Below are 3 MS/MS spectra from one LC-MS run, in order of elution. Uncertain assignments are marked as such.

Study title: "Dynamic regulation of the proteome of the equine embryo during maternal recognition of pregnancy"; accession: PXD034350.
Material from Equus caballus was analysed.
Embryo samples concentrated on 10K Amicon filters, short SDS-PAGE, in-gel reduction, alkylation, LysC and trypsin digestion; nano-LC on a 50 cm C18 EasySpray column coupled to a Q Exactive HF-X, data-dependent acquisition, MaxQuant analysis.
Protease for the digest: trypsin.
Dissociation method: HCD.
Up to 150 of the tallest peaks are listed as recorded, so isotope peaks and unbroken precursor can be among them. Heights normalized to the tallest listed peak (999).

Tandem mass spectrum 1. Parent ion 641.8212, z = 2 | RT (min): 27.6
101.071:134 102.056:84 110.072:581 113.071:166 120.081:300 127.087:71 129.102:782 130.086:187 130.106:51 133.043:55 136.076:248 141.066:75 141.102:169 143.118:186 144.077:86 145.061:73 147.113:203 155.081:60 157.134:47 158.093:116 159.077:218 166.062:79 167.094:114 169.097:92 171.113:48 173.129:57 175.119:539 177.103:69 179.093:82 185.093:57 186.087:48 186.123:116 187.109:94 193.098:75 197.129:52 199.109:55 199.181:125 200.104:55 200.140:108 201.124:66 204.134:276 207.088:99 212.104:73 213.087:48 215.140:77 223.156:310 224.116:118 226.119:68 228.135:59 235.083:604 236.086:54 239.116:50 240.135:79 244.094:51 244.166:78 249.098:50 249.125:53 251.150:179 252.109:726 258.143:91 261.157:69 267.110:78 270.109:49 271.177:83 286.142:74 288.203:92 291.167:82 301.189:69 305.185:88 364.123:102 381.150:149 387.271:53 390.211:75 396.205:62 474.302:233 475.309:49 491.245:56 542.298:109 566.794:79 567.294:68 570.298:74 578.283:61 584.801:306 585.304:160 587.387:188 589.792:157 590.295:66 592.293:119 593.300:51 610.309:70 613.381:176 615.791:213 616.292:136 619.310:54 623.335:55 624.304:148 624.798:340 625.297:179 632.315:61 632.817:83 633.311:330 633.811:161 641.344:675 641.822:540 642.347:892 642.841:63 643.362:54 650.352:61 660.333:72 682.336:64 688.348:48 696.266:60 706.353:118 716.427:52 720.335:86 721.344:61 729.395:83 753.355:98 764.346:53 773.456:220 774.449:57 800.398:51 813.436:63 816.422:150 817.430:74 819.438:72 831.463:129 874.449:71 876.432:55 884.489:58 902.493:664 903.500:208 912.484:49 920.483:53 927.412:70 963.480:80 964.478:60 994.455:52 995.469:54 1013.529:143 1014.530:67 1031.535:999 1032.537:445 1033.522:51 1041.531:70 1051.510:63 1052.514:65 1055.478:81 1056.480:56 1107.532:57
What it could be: {"NHEEE[Carbamidomethyl]ISVLR": "70%"}
Assigned peaks:
| m/z | ion |
|---|---|
| 175.119 | y1+ +R |
| 288.203 | y2+ +L |
| 387.271 | y3+ +V |
| 474.302 | y4+ +S |
| 587.387 | y5+ +I |
| 773.456 | y6+ +E[Carbamidomethyl] |
| 902.493 | y7+ +E |
| 1031.535 | y8+ +E |
| 584.801 | y9++ +H |
| 252.109 | b2+ +NH |
| 381.150 | b3+ +E |
| 158.093 | y1-NH3+ |
| 271.177 | y2-NH3+ |
| 884.489 | y7-H2O+ |
| 1013.529 | y8-H2O+ |
| 235.083 | b2-NH3+ |
| 364.123 | b3-NH3+ |
| 224.116 | a2+ |
| 632.817 | p-H2O++ |
| 633.311 | p-NH3++ |
| 641.822 | p++ |
| 169.097 | internal SV-H2O |
| 173.129 | internal IS-CO |
| 187.109 | internal SV |
| 201.124 | internal IS |
| 239.116 | internal HE-CO |
| 249.098 | internal HE-H2O |
| 267.110 | internal HE |
| 102.056 | Imm-E |
| 110.072 | Imm-H |
| 236.086 | b2-NH3+ iso1 |
| 475.309 | y4+ iso1 |
| 585.304 | y9++ iso1 |
| 633.811 | p-NH3++ iso1 |
| 903.500 | y7+ iso1 |
| 1014.530 | y8-H2O+ iso1 |
| 1032.537 | y8+ iso1 |

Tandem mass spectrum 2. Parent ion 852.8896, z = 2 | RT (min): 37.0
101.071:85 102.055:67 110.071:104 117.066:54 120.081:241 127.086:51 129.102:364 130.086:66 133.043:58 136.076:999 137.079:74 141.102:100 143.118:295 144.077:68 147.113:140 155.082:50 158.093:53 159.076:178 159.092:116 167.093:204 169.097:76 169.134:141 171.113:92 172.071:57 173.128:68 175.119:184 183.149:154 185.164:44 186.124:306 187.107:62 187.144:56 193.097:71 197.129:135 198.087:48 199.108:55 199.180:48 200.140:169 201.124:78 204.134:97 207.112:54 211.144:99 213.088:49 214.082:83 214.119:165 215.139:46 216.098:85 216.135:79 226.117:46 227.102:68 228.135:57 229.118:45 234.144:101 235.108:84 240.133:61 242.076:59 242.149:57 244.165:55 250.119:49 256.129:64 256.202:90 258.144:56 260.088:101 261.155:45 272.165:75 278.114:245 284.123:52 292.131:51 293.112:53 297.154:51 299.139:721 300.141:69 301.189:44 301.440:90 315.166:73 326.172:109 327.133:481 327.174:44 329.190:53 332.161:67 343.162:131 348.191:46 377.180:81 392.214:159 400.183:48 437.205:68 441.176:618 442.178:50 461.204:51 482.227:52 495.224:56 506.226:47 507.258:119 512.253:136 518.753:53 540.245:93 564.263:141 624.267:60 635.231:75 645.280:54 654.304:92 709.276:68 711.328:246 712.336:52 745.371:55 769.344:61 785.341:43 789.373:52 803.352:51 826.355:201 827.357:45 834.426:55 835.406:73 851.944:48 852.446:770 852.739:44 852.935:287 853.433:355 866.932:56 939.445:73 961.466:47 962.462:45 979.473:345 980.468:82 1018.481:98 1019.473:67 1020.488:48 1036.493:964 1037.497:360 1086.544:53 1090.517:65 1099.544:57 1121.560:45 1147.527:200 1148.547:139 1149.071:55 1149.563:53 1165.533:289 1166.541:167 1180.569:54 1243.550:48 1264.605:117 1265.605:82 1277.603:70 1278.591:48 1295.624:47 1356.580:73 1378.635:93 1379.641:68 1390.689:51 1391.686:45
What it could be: {"YYNVEPLDFD[Carbamidomethyl]GTSK": "75%"}
Assigned peaks:
| m/z | ion |
|---|---|
| 147.113 | y1+ +K |
| 234.144 | y2+ +S |
| 392.214 | y4+ +GT |
| 564.263 | y5+ +D[Carbamidomethyl] |
| 711.328 | y6+ +F |
| 826.355 | y7+ +D |
| 939.445 | y8+ +L |
| 1036.493 | y9+ +P |
| 518.753 | y9++ |
| 1165.533 | y10+ +E |
| 1264.605 | y11+ +V |
| 1378.635 | y12+ +N |
| 327.133 | b2+ +YY |
| 441.176 | b3+ +N |
| 540.245 | b4+ +V |
| 129.102 | y1-H2O+ |
| 130.086 | y1-NH3+ |
| 216.135 | y2-H2O+ |
| 1018.481 | y9-H2O+ |
| 1147.527 | y10-H2O+ |
| 299.139 | a2+ |
| 512.253 | a4+ |
| 159.076 | internal GT |
| 183.149 | internal PL-CO |
| 186.124 | internal NV-CO |
| 199.108 | internal EP-CO |
| 201.124 | internal VE-CO |
| 211.144 | internal PL |
| 214.119 | internal NV |
| 227.102 | internal EP |
| 229.118 | internal VE |
| 250.119 | internal YN-CO |
| 278.114 | internal YN |
| 326.172 | internal VEP |
| 343.162 | internal NVE |
| 377.180 | internal YNV |
| 506.226 | internal YNVE |
| 102.055 | Imm-E |
| 120.081 | Imm-F |
| 136.076 | Imm-Y |
| 137.079 | Imm-Y iso1 |
| 300.141 | a2+ iso1 |
| 327.174 | internal VEP iso1 |
| 442.178 | b3+ iso1 |
| 712.336 | y6+ iso1 |
| 827.357 | y7+ iso1 |
| 1037.497 | y9+ iso1 |
| 1166.541 | y10+ iso1 |
| 1265.605 | y11+ iso1 |
| 1379.641 | y12+ iso1 |

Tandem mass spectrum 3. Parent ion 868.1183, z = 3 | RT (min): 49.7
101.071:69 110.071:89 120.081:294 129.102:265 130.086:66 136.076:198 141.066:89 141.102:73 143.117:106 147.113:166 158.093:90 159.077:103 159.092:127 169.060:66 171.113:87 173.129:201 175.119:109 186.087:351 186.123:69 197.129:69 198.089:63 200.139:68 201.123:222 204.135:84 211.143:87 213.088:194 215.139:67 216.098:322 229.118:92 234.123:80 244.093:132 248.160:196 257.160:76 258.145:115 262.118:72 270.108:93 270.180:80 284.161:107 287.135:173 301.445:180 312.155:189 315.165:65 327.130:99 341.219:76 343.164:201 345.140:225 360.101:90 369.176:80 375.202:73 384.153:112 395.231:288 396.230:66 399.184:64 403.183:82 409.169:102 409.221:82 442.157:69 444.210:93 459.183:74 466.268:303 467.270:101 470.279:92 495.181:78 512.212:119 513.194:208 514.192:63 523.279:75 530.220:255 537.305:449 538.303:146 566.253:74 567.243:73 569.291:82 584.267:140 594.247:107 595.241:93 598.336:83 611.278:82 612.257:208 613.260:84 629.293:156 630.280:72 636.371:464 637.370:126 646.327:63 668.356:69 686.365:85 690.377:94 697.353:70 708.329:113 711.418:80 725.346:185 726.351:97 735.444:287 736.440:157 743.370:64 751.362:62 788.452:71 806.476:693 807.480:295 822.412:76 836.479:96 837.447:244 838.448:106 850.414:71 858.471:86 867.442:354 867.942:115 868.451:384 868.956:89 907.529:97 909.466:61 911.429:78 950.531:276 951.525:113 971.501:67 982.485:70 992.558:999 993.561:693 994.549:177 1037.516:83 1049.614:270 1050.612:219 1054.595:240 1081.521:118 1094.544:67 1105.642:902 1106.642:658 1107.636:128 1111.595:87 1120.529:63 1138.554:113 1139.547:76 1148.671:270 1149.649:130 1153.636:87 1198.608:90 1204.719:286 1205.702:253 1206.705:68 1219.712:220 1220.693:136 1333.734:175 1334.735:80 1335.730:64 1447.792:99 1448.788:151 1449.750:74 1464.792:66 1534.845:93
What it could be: {"GIH[Carbamidomethyl]SAIDASQTPDVVFASILAAFSK": "20%", "GIHSAID[Carbamidomethyl]ASQTPDVVFASILAAFSK": "15%"}
These differ only in where the modification sits.
Assigned peaks under the best match:
| m/z | ion |
|---|---|
| 147.113 | y1+ +K |
| 523.279 | y5+ |
| 636.371 | y6+ +L |
| 836.479 | y8+ +SI |
| 907.529 | y9+ +A |
| 1054.595 | y10+ +F |
| 1464.792 | y14+ |
| 171.113 | b2+ +GI |
| 751.362 | b7+ |
| 822.412 | b8+ +A |
| 1037.516 | b10+ +SQ |
| 1138.554 | b11+ +T |
| 725.346 | b14++ +PDV |
| 1111.595 | b22++ |
| 129.102 | y1-H2O+ |
| 130.086 | y1-NH3+ |
| 1447.792 | y14-NH3+ |
| 1120.529 | b11-H2O+ |
| 143.117 | a2+ |
| 101.071 | Imm-Q |
| 110.071 | Imm-H |
| 120.081 | Imm-F |
| 637.370 | y6+ iso1 |
| 1139.547 | b11+ iso1 |
| 1448.788 | y14-NH3+ iso1 |